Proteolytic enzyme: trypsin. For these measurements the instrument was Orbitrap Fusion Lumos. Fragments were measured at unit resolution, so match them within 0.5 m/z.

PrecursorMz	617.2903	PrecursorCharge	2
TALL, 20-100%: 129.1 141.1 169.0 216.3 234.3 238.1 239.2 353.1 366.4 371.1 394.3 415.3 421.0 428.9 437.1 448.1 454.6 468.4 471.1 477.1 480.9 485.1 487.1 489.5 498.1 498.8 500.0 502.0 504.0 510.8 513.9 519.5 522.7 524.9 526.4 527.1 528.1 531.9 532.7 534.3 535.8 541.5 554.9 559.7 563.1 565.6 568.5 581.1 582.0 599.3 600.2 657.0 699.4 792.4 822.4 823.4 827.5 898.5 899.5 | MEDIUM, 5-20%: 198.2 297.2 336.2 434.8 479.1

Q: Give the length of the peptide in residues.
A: Length: 11 residues.

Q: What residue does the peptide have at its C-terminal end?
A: K (lysine).

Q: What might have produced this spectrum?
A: S[Phospho]APAQVTQHSK, probability 0.99

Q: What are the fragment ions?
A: y(2) 234.3, y(3) 371.1, y(6) 699.4, y(7) 827.5, y(8) 898.5, b(3) 336.2, y(1)-18 129.1, y(3)-18 353.1, b(2)-98 141.1, b(3)-98 238.1, b(5)-98 437.1, prec-98^2 568.5, y(8) M+1 899.5

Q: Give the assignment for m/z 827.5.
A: m/z 827.5 represents y(7), namely the last 7 residues (QVTQHSK), charge 1+.